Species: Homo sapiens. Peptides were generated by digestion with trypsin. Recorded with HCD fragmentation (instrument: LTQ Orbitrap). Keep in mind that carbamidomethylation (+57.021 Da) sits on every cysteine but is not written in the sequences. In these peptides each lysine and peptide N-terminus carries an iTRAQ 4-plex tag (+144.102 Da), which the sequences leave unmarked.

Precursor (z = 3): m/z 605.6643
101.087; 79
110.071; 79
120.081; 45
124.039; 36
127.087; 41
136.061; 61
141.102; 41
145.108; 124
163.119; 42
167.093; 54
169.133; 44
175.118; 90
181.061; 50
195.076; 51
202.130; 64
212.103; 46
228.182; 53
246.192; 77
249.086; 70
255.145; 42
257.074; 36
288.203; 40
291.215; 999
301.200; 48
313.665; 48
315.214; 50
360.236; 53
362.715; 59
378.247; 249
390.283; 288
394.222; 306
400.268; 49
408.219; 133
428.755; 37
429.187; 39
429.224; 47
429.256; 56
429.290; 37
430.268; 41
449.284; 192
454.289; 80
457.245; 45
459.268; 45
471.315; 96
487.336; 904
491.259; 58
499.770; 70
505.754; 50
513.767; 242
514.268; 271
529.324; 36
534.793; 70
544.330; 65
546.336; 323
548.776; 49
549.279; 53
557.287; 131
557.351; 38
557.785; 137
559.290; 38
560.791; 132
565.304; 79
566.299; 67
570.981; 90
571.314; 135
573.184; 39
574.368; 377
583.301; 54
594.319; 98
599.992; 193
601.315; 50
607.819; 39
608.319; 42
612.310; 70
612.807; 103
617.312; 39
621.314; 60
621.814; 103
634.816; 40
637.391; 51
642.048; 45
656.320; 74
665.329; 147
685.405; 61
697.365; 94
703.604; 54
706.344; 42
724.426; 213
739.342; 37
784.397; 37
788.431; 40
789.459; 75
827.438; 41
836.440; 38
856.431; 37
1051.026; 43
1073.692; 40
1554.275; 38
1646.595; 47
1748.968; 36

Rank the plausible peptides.
GLRPSCPNSQSPVK
Estimated probability: 99%

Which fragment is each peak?
y(1): 291.215
y(3): 487.336
y(4): 574.368
y(2): 390.283
b(8)++ isotope: 514.268
b(8)++: 513.767
prec-NH3+++: 599.992
b(9)++ isotope: 557.785
b(6)++: 408.219
b(9)++: 557.287
tag ion: 145.108
b(10)-H2O++ isotope: 612.807
b(3): 471.315
b(3)-NH3: 454.289
y(6): 789.459
b(11)-NH3++: 656.320
b(10)-H2O++: 612.310
b(1): 202.130
y(5)-NH3: 685.405
b(10)++: 621.314
b(9)-NH3++ isotope: 549.279
b(5)-H2O: 637.391
b(2): 315.214
b(9)-NH3++: 548.776
internal PN: 212.103